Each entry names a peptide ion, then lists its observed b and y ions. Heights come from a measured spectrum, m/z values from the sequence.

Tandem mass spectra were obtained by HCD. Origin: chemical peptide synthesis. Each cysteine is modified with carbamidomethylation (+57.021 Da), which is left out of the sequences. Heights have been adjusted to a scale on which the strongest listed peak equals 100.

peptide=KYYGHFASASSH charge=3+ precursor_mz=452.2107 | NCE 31
156.0768; 100 [y1] / 559.2471; 63 [y6] / 488.2100; 60 [y5] / 649.3093; 48 [b5] / 613.7649; 42 [y11^2] / 706.3155; 36 [y7] / 532.2332; 35 [y10^2] / 243.1088; 34 [y2]
422.1908; 31 [y8^2] / 325.1583; 28 [b5^2] / 330.1408; 25 [y3] / 450.7016; 24 [y9^2] / 401.1779; 16 [y4] / 398.6925; 11 [b6^2] / 512.2504; 10 [b4] / 900.3959; 8 [y9]
434.2110; 7 [b7^2] / 513.2456; 6 [b9^2] / 477.7271; 4 [b8^2] / 292.1656; 3 [b2] / 353.6614; 2 [y7^2] / 455.2289; 2 [b3] / 843.3744; 2 [y8]

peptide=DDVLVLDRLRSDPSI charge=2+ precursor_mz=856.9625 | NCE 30
699.3728; 100 [b12^2] / 741.9355; 14 [y13^2] / 472.2696; 9 [y8^2] / 799.4490; 7 [y14^2] / 330.1296; 4 [b3] / 443.2137; 4 [b4] / 641.8593; 4 [b11^2] / 316.1867; 3 [y3]
542.2820; 2 [b5] / 598.3433; 2 [b10^2] / 943.5320; 2 [y8] / 791.4152; 1 [b14^2]

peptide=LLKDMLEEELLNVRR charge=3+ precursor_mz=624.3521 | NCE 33
758.8931; 100 [y12^2] / 822.9406; 90 [y13^2] / 701.3796; 46 [y11^2] / 879.4825; 16 [y14^2] / 635.8593; 15 [y10^2] / 227.1754; 11 [b2] / 175.1190; 10 [y1] / 579.3173; 9 [y9^2]
514.7960; 5 [y8^2] / 385.7534; 4 [y6^2] / 470.2973; 4 [b4] / 450.2747; 3 [y7^2] / 770.4995; 2 [y6] / 601.3378; 1 [b5] / 657.4155; 1 [y5] / 1101.5497; 1 [b9]

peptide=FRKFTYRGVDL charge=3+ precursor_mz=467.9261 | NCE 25
635.8382; 100 [b10^2] / 132.1019; 40 [y1] / 578.3247; 28 [b9^2] / 247.1288; 17 [y2] / 722.3832; 6 [y6] / 290.1737; 4 [b4^2] / 432.2718; 4 [b3] / 500.2798; 4 [b7^2]
579.3401; 4 [b4] / 340.6976; 3 [b5^2] / 823.4308; 3 [y7] / 528.7905; 2 [b8^2] / 559.3198; 2 [y5]

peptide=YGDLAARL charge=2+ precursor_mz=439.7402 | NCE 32
715.4097; 100 [y7] / 430.2773; 58 [y4] / 543.3613; 53 [y5] / 658.3882; 44 [y6] / 336.1190; 30 [b3] / 221.0921; 17 [b2] / 359.2401; 16 [y3] / 132.1019; 4 [y1]
288.2030; 3 [y2]